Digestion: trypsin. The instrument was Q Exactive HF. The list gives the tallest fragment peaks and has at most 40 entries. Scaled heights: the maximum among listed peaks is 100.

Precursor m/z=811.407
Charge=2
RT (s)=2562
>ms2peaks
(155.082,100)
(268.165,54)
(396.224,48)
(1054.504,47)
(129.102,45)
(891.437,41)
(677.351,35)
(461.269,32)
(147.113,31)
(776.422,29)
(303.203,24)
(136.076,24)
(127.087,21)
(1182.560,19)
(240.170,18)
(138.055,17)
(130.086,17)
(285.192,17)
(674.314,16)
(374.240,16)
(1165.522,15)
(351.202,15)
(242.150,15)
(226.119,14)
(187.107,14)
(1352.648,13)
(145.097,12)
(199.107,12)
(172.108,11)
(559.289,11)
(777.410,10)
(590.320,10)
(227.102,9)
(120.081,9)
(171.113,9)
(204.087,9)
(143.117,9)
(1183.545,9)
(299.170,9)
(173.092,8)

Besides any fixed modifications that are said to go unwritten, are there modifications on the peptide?
None to report.

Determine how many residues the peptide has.
Its length is 16 residues.

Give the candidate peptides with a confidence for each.
ATPGLQYDVSESAGVK
Probability correct: 99%
Competing matches: none close

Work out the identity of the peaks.
* 147.113 = y1
* 303.203 = y3
* 374.240 = y4
* 461.269 = y5
* 590.320 = y6
* 677.351 = y7
* 776.422 = y8
* 891.437 = y9
* 1054.504 = y10
* 1182.560 = y11
* 1352.648 = y13
* 173.092 = b2
* 129.102 = y1-H2O
* 130.086 = y1-NH3
* 285.192 = y3-H2O
* 1165.522 = y11-NH3
* 155.082 = b2-H2O
* 145.097 = a2
* 242.150 = a3
* 143.117 = internal GL-CO
* 171.113 = internal GL
* 187.107 = internal VS
* 199.107 = internal TP
* 268.165 = internal PGL
* 299.170 = internal GLQ
* 396.224 = internal PGLQ
* 559.289 = internal PGLQY
* 674.314 = internal PGLQYD
* 136.076 = Y immonium

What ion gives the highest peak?
At m/z 155.082 the ion is b2-H2O, which denotes the first 2 residues (AT), charge 1+ after loss of water.

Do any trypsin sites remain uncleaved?
The peptide contains none.

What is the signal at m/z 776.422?
The m/z 776.422 peak is y8, meaning the last 8 residues (VSESAGVK), charge 1+.